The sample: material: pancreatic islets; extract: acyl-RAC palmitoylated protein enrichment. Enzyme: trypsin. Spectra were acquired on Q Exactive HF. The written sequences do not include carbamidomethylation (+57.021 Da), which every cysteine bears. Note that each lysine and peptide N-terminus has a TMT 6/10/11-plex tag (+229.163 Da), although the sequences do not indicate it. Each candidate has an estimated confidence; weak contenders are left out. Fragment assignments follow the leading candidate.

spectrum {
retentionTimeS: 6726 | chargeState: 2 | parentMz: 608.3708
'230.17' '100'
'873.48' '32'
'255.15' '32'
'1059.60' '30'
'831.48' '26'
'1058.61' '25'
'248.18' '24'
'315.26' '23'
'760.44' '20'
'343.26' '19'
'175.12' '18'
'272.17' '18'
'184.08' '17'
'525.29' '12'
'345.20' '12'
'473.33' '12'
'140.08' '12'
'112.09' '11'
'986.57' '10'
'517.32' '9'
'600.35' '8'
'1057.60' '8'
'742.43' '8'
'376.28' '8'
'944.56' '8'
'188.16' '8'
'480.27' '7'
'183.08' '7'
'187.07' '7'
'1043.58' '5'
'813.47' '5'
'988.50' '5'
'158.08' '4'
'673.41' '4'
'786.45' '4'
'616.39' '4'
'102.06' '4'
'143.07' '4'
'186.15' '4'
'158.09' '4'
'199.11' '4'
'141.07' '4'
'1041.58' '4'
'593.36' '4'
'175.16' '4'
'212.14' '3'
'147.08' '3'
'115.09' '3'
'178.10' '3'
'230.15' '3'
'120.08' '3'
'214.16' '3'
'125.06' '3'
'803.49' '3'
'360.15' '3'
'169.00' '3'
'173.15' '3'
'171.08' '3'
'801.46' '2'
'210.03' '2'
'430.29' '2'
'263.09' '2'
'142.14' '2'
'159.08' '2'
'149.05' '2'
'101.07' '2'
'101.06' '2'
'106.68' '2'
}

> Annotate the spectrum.
112.09 is immonium R-NH3, 158.09 is y1-NH3, 175.12 is y1, 230.17 is intact tag, 255.15 is y2-NH3, 272.17 is y2, 315.26 is a1, 343.26 is b1, 430.29 is b2, 517.32 is b3, 600.35 is y6, 616.39 is b4, 673.41 is b5, 742.43 is b6-H2O, 760.44 is b6, 786.45 is y8, 803.49 is a7, 813.47 is b7-H2O, 831.48 is b7, 873.48 is y9, 944.56 is b8

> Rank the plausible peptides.
1. ISSVGSALPR | 99%